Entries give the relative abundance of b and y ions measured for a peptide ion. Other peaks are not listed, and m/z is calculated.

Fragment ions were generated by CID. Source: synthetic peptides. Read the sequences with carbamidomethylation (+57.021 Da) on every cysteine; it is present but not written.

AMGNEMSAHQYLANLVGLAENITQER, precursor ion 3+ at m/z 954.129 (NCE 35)
304.162 [12] y2+
374.149 [2] b4+
380.701 [1] y6++
432.220 [20] y3+
465.184 [2] b9++
480.741 [4] y8++
503.192 [1] b5+
533.268 [41] y4+
565.794 [2] y10++
615.328 [3] y11++
634.232 [3] b6+
646.352 [12] y5+
667.287 [3] b12++
671.870 [3] y12++
702.805 [4] b13++
728.891 [7] y13++
760.395 [46] y6+
764.410 [8] y14++
792.302 [5] b8+
816.369 [45] b15++
820.952 [5] y15++
865.903 [50] b16++
889.437 [62] y7+
894.414 [23] b17++
902.484 [3] y16++
960.474 [29] y8+
966.513 [2] y17++
986.474 [38] b19++
1035.042 [2] y18++
1050.996 [31] b20++
1057.419 [4] b10+
1070.561 [4] y19++
1073.559 [11] y9+
1108.017 [14] b21++
1114.077 [13] y20++
1130.580 [65] y10+
1164.559 [92] b22++
1215.083 [66] b23++
1229.648 [21] y11+
1244.118 [2] y22++
1279.112 [100] b24++
1301.140 [3] y23++
1329.651 [2] y24++
1333.566 [7] b12+
1342.733 [3] y12+
1404.604 [4] b13+
1456.775 [2] y13+
1518.646 [1] b14+
1631.730 [3] b15+
1730.799 [1] b16+

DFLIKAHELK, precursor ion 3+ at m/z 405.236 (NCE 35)
130.602 [2] y2++
147.113 [2] y1+
260.197 [5] y2+
263.103 [13] b2+
263.653 [2] y4++
363.219 [8] y6++
376.187 [5] b3+
389.239 [3] y3+
419.761 [18] y7++
476.303 [100] y8++
526.298 [1] y4+
534.298 [4] b9++
549.837 [2] y9++
597.336 [3] y5+
725.430 [3] y6+

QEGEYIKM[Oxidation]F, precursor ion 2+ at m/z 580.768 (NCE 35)
258.108 [12] b2+
313.122 [29] y2+
441.217 [100] y3+
444.173 [6] b4+
498.229 [12] b8++
554.301 [47] y4+
717.364 [65] y5+
720.320 [12] b6+
848.415 [24] b7+
903.428 [29] y7+

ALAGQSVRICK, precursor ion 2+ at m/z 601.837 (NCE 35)
185.128 [5] b2+
256.166 [4] b3+
307.143 [8] y2+
313.187 [2] b4+
381.718 [3] y6++
392.227 [2] b8++
420.228 [7] y3+
441.246 [4] b5+
445.747 [2] y7++
448.769 [2] b9++
474.258 [31] y8++
509.777 [100] y9++
528.278 [5] b6+
566.319 [12] y10++
576.329 [20] y4+
675.397 [10] y5+
762.429 [36] y6+
783.447 [14] b8+
890.488 [11] y7+
896.531 [24] b9+
947.509 [20] y8+
1018.546 [24] y9+
1056.562 [20] b10+

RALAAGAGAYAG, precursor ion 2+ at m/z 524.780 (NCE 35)
334.696 [1] b8++
341.230 [5] b3+
381.177 [14] y4+
412.267 [6] b4+
438.198 [21] y5+
451.746 [100] b10++
487.264 [1] b11++
509.235 [7] y6+
540.325 [10] b6+
637.294 [5] y8+
668.384 [30] b8+
708.331 [5] y9+
739.421 [1] b9+
821.415 [1] y10+
902.484 [29] b10+

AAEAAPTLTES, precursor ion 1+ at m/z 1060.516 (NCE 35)
414.198 [4] b5+
449.224 [2] y4+
612.299 [3] b7+
647.325 [100] y6+
718.362 [22] y7+
725.383 [39] b8+
789.399 [6] y8+
826.430 [36] b9+
918.441 [5] y9+
955.473 [58] b10+
989.479 [3] y10+

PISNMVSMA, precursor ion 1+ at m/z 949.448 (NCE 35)
298.176 [7] b3+
407.196 [1] y4+
412.219 [13] b4+
538.236 [6] y5+
543.260 [40] b5+
642.328 [100] b6+
652.279 [5] y6+
729.360 [34] b7+
739.311 [9] y7+
860.400 [64] b8+

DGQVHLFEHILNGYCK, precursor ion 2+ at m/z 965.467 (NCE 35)
301.114 [4] b3+
400.183 [4] b4+
470.207 [12] y3+
527.228 [12] y4+
537.242 [19] b5+
567.274 [4] y9++
588.793 [19] b10++
640.808 [4] y10++
641.271 [27] y5+
645.336 [4] b11++
650.326 [42] b6+
702.357 [12] b12++
730.868 [8] b13++
754.355 [31] y6+
765.880 [15] y12++
797.394 [23] b7+
812.399 [4] b14++
815.414 [12] y13++
867.439 [19] y7+
879.443 [27] y14++
892.415 [31] b15++
907.954 [100] y15++
926.437 [50] b8+
1004.498 [35] y8+
1063.496 [15] b9+
1133.541 [23] y9+
1176.580 [31] b10+
1280.609 [46] y10+
1289.664 [15] b11+
1393.693 [38] y11+
1403.707 [19] b12+
1530.752 [15] y12+
1623.791 [8] b14+

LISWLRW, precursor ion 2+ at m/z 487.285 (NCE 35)
205.097 [16] y1+
227.175 [31] b2+
314.207 [4] b3+
361.198 [5] y2+
374.200 [8] y5++
385.240 [3] b6++
430.742 [8] y6++
474.282 [11] y3+
500.287 [1] b4+
613.371 [2] b5+
660.362 [7] y4+
747.394 [100] y5+
769.472 [15] b6+
860.478 [1] y6+

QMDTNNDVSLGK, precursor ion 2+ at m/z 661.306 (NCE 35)
204.134 [16] y2+
260.106 [6] b2+
317.218 [19] y3+
366.698 [3] y7++
375.133 [4] b3+
404.250 [100] y4+
423.719 [4] y8++
474.243 [11] y9++
476.181 [6] b4+
503.319 [27] y5+
531.757 [15] y10++
590.224 [4] b5+
597.277 [13] y11++
618.346 [33] y6+
704.267 [2] b6+
732.389 [40] y7+
819.294 [6] b7+
846.432 [44] y8+
918.362 [12] b8+
947.479 [17] y9+
1005.394 [3] b9+
1062.506 [42] y10+
1118.478 [6] b10+
1175.500 [3] b11+
1193.547 [2] y11+

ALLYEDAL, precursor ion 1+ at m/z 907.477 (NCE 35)
298.213 [2] b3+
447.209 [3] y4+
461.276 [6] b4+
590.318 [14] b5+
610.272 [13] y5+
705.345 [18] b6+
723.356 [9] y6+
776.383 [100] b7+

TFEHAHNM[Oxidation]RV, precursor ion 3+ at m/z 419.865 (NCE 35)
249.123 [14] b2+
336.666 [2] y5++
362.164 [4] b6++
372.185 [5] y6++
378.166 [1] b3+
440.714 [13] y7++
505.235 [100] y8++
535.266 [4] y4+
578.769 [23] y9++
672.325 [1] y5+
743.362 [2] y6+

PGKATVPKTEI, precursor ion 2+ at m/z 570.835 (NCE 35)
261.145 [2] y2+
283.176 [21] b3+
326.195 [2] b7++
343.708 [4] y6++
354.214 [16] b4+
362.192 [5] y3+
390.242 [4] b8++
394.232 [1] y7++
429.750 [2] y8++
440.766 [18] b9++
455.261 [11] b5+
490.287 [7] y4+
493.798 [27] y9++
505.287 [80] b10++
522.308 [14] y10++
554.330 [99] b6+
587.340 [100] y5+
651.382 [2] b7+
686.408 [17] y6+
779.477 [20] b8+
787.456 [29] y7+
858.493 [30] y8+
880.525 [7] b9+
986.588 [2] y9+
1009.568 [4] b10+
1043.609 [3] y10+

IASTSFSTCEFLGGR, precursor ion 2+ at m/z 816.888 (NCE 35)
232.140 [2] y2+
272.160 [3] b3+
289.162 [29] y3+
373.208 [1] b4+
402.246 [24] y4+
419.697 [2] y7++
460.240 [3] b5+
470.221 [5] y8++
549.314 [23] y5+
587.271 [2] y10++
607.309 [9] b6+
630.788 [3] y11++
678.357 [19] y6+
681.311 [10] y12++
694.341 [4] b7+
724.827 [45] y13++
760.346 [11] y14++
795.388 [5] b8+
838.388 [31] y7+
939.435 [37] y8+
955.419 [3] b9+
1026.467 [100] y9+
1084.462 [5] b10+
1173.536 [52] y10+
1231.530 [6] b11+
1260.568 [29] y11+
1344.614 [13] b12+
1361.615 [6] y12+
1401.635 [2] b13+
1448.647 [7] y13+
1458.657 [3] b14+